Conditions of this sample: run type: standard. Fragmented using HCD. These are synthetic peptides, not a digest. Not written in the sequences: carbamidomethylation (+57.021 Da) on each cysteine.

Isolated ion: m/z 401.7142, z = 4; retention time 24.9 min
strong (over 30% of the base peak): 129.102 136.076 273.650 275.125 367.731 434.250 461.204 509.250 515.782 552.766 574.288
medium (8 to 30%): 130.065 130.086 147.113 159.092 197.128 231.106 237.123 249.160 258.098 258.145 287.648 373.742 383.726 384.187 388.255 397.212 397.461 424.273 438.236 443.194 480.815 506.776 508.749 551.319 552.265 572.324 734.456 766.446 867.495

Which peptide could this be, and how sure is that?
HHWLYTSKYLQK (prob. 0.99)

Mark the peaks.
515.78,y8^2
136.08,imm. Y
129.10,y1-H2O
275.13,b2
461.20,b3
434.25,y7^2
574.29,b4
551.32,y4
159.09,imm. W
443.19,b3-H2O
388.26,y3
147.11,y1
397.21,parent-H2O^4
397.46,parent-NH3^4
766.45,y6
231.11,b3^2
572.32,y9^2
287.65,b4^2
506.78,y8-H2O^2
383.73,y6^2
867.50,y7
130.09,y1-NH3
258.15,y2-NH3

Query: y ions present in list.
y1, y3, y4, y6, y7, y8 and y9.